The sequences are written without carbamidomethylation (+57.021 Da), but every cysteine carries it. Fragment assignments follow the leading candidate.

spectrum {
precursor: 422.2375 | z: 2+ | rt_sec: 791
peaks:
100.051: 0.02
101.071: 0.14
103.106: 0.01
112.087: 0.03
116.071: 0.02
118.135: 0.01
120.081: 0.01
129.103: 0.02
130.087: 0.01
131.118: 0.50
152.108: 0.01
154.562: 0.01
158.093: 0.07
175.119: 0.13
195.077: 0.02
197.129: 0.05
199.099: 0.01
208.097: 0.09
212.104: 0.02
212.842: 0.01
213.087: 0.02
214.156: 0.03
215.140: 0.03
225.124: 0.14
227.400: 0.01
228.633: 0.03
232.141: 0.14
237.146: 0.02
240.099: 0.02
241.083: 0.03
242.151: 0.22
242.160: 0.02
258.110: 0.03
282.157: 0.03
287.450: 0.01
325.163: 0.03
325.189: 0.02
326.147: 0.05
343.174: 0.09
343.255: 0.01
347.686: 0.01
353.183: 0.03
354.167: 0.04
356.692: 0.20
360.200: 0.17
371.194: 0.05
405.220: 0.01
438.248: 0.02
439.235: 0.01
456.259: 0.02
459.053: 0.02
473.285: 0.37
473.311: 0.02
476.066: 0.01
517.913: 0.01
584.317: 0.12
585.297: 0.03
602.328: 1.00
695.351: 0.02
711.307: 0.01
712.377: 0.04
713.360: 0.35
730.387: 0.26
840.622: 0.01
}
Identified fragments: 175.119 -> y1 +R | 232.141 -> y2 +G | 360.200 -> y3 +Q | 473.285 -> y4 +L | 237.146 -> y4²⁺ | 602.328 -> y5 +E | 730.387 -> y6 +Q | 242.151 -> b2 +LQ | 371.194 -> b3 +E | 158.093 -> y1-NH3 | 343.174 -> y3-NH3 | 456.259 -> y4-NH3 | 228.633 -> y4-NH3²⁺ | 584.317 -> y5-H2O | 585.297 -> y5-NH3 | 712.377 -> y6-H2O | 713.360 -> y6-NH3 | 356.692 -> y6-H2O²⁺ | 225.124 -> b2-NH3 | 353.183 -> b3-H2O | 354.167 -> b3-NH3 | 214.156 -> a2 | 240.099 -> internal QE-H2O | 258.110 -> internal QE | 101.071 -> immonium Q | 112.087 -> immonium R-NH3
Best candidate: LQELQGR [95%]; LQEIQGR [5%]
I/L variants: identical fragment masses.
Modifications: none; Chemical formula: C35H62N12O12; Monoisotopic mass: 842.4610 Da; Explained intensity: 75%; Bonds covered: 6 of 6; Neutral mass: 842.460 Da; Residues whose order the peaks leave open: none

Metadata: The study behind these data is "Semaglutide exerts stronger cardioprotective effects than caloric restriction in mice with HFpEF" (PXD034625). Sampled organism(s): Mus musculus. Sample conditions: material: blood plasma. Cleaved with trypsin. Fragmentation used: HCD.